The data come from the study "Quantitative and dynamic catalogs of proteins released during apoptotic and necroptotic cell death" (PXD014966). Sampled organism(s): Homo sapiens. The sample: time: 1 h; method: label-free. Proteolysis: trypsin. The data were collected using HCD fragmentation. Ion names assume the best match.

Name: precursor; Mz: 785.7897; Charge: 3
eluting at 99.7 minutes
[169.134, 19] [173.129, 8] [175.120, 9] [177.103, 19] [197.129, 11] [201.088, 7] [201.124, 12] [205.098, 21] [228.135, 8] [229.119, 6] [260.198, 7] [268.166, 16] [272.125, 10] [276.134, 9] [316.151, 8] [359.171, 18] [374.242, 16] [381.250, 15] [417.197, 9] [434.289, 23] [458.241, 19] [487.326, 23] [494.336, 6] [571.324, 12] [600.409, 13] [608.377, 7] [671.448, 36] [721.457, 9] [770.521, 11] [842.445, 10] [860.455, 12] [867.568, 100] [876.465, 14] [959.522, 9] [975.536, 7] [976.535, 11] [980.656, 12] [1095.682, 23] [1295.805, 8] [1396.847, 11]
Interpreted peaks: 260.198 is y2 +LK, 374.242 is y3 +N, 487.326 is y4 +I, 600.409 is y5 +I, 671.448 is y6 +A, 770.521 is y7 +V, 867.568 is y8 +P, 434.289 is y8^2, 980.656 is y9 +L, 1095.682 is y10 +D, 1295.805 is y12 +SL, 1396.847 is y13 +T, 205.098 is b2 +GF, 276.134 is b3 +A, 860.455 is b9, 959.522 is b10 +V, 359.171 is b4-H2O, 458.241 is b5-H2O, 571.324 is b6-H2O, 842.445 is b9-H2O, 177.103 is a2, 169.134 is internal PV-CO, 173.129 is internal TV-CO, 197.129 is internal PV, 201.088 is internal AE, 201.124 is internal TV, 228.135 is internal IN, 229.119 is internal LD, 268.166 is internal PVA, 272.125 is internal AEA, 316.151 is internal SLD, 381.250 is internal LPVA, 417.197 is internal TSLD, 494.336 is internal PVAII, 608.377 is internal PVAIIN
Call: GFATVLAEAVTSLDLPVAIINLK, probability 0.99
PTMs: none | Error: +0.5 ppm | Share of listed intensity explained: 92% | Bond coverage: 14 of 22 | Measured neutral mass: 2354.347 Da | Order not fixed by the main ion series: G1-F2, T4-A9, S12-L13, L22-K23